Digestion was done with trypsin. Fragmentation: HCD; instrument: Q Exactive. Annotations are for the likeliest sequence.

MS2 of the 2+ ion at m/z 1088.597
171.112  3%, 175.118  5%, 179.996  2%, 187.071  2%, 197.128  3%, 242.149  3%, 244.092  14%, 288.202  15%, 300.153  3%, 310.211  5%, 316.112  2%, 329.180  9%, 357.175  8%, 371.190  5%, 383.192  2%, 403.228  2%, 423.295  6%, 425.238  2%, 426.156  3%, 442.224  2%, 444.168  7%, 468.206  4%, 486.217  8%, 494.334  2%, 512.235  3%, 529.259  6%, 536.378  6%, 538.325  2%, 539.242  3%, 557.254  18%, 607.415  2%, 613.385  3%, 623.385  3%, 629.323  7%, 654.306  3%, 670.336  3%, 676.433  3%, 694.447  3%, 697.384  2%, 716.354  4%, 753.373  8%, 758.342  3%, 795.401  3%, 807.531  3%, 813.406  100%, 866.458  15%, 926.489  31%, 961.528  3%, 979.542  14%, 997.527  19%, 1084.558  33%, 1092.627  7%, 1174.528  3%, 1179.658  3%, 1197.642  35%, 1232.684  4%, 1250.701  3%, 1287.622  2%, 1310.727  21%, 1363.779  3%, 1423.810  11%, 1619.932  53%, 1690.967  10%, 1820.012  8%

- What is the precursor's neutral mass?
  The neutral mass is 2175.179 Da, from (m/z − 1.00728) × 2.

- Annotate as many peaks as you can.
    175.118 y1
  288.202 y2
  403.228 y3
  629.323 y5
  716.354 y6
  813.406 y7
  926.489 y8
  997.527 y9
  1084.558 y10
  1197.642 y11
  1310.727 y12
  1423.810 y13
  1619.932 y15
  1690.967 y16
  1820.012 y17
  187.071 b2
  244.092 b3
  357.175 b4
  486.217 b5
  557.254 b6
  654.306 b7
  753.373 b8
  866.458 b9
  979.542 b10
  1092.627 b11
  1179.658 b12
  1250.701 b13
  1363.779 b14
  795.401 y7-H2O
  468.206 b5-H2O
  539.242 b6-H2O
  961.528 b10-H2O
  1232.684 b13-H2O
  329.180 a4
  529.259 a6
  171.112 internal GI
  197.128 internal PV
  242.149 internal AGI
  300.153 internal GIE
  310.211 internal PVL
  371.190 internal AGIE
  423.295 internal PVLI
  536.378 internal PVLIL

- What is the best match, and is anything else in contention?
  DAGIEAPVLILSALPSPEDLR
Chance of being right: 0.99

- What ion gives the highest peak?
  Assignment for m/z 813.406: y7, i.e. the last 7 residues (PSPEDLR), charge 1+.

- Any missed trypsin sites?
  No.